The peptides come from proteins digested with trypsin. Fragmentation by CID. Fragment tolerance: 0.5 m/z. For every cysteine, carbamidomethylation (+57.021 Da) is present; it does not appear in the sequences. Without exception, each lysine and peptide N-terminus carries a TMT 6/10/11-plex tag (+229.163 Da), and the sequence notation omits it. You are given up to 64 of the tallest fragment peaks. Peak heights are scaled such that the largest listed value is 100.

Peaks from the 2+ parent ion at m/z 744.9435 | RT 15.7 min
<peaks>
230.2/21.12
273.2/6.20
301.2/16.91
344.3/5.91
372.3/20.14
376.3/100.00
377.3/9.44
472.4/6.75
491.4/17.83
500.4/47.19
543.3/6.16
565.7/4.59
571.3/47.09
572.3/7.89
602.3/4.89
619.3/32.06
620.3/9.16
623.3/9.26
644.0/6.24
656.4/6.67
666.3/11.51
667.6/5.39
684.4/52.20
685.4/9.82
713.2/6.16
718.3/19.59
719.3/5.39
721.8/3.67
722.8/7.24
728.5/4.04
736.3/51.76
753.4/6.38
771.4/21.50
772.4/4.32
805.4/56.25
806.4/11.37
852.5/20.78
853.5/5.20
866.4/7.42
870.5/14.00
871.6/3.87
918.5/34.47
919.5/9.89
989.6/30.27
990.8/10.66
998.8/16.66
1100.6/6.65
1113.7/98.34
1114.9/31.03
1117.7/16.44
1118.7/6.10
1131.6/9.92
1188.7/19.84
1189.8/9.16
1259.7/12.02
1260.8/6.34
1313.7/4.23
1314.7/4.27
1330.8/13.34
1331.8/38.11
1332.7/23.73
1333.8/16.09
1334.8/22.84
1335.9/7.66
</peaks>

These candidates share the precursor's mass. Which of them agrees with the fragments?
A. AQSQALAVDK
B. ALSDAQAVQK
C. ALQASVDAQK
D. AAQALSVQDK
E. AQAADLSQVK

Option: D; peptide: AAQALSVQDK.

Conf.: 0.99
Matched peaks:
a1: 273.2
b1: 301.2
a2: 344.3
b2: 372.3
y1: 376.3
y1 iso1: 377.3
a3: 472.4
y2: 491.4
b3: 500.4
a4: 543.3
b4: 571.3
b4 iso1: 572.3
y3-NH3: 602.3
y3: 619.3
y3 iso1: 620.3
a5: 656.4
b5: 684.4
b5 iso1: 685.4
y4: 718.3
y4 iso1: 719.3
prec-H2O++: 736.3
b6-H2O: 753.4
b6: 771.4
b6 iso1: 772.4
y5: 805.4
y5 iso1: 806.4
b7-H2O: 852.5
b7: 870.5
b7 iso1: 871.6
y6: 918.5
y6 iso1: 919.5
y7: 989.6
y8-NH3: 1100.6
b9: 1113.7
b9 iso1: 1114.9
y8: 1117.7
y8 iso1: 1118.7
y9: 1188.7
y9 iso1: 1189.8